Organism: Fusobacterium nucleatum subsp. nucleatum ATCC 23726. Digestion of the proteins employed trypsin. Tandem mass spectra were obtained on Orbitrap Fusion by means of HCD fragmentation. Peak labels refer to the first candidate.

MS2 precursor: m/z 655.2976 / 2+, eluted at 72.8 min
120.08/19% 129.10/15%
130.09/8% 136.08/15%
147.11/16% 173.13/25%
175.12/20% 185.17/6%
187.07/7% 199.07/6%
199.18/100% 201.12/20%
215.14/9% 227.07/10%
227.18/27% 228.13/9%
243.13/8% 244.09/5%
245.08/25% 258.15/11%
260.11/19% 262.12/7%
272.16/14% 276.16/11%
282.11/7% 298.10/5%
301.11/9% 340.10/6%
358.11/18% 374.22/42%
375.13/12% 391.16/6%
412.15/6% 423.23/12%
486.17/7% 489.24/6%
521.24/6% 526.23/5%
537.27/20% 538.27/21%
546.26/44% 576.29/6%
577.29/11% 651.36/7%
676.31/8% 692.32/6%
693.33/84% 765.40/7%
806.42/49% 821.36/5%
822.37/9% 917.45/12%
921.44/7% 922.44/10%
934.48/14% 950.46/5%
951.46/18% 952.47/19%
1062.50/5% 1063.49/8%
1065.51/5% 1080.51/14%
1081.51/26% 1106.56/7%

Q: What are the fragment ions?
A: y1 = 175.12 | y3 = 374.22 | y4 = 489.24 | y5 = 546.26 | y6 = 693.33 | y7 = 806.42 | y8 = 934.48 | y9 = 1065.51 | b2 = 245.08 | y6-NH3 = 676.31 | y8-NH3 = 917.45 | b2-H2O = 227.07 | b3-H2O = 358.11 | b4-H2O = 486.17 | internal GDA = 244.09 | internal DMQ = 375.13 | internal FGDA = 391.16 | immonium F = 120.08

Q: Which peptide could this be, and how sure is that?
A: {"EDMQLFGDAQR": "secure, 99%"}